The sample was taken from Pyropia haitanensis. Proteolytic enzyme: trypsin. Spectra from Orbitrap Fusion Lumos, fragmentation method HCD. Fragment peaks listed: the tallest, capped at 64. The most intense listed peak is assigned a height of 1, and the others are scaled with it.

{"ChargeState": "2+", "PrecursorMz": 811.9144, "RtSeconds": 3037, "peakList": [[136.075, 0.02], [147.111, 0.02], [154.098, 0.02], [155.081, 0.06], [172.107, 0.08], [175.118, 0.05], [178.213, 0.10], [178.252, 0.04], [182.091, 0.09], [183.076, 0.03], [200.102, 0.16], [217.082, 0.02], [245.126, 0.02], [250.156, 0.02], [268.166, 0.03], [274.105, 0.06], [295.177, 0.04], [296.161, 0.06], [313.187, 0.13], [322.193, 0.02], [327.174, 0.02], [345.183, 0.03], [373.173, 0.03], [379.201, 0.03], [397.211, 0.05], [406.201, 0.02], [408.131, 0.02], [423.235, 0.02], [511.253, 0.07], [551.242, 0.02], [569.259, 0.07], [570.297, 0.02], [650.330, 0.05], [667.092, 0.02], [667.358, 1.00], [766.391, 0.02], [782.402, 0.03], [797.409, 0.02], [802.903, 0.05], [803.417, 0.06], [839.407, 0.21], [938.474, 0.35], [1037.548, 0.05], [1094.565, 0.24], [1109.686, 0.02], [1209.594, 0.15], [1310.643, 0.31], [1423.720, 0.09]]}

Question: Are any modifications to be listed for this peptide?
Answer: No, none to report.

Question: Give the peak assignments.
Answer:
| m/z | ion |
|---|---|
| 175.12 | y1 +R |
| 322.19 | y2 +F |
| 423.24 | y3 +T |
| 570.30 | y4 +F |
| 667.36 | y5 +P |
| 839.41 | y7 +GD |
| 938.47 | y8 +V |
| 1037.55 | y9 +V |
| 1094.57 | y10 +G |
| 1209.59 | y11 +D |
| 1310.64 | y12 +T |
| 1423.72 | y13 +I |
| 200.10 | b2 +QA |
| 313.19 | b3 +I |
| 650.33 | y5-17 |
| 182.09 | b2-18 |
| 183.08 | b2-17 |
| 295.18 | b3-18 |
| 296.16 | b3-17 |
| 397.21 | b4-17 |
| 511.25 | b5-18 |
| 569.26 | b6-17 |
| 172.11 | a2 |
| 802.90 | precursor-18^2+ |
| 217.08 | internal TD |
| 274.11 | internal TDG |
| 373.17 | internal TDGV |

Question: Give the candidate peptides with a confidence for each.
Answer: {"QAITDGVVGDPFTFR": "99%"}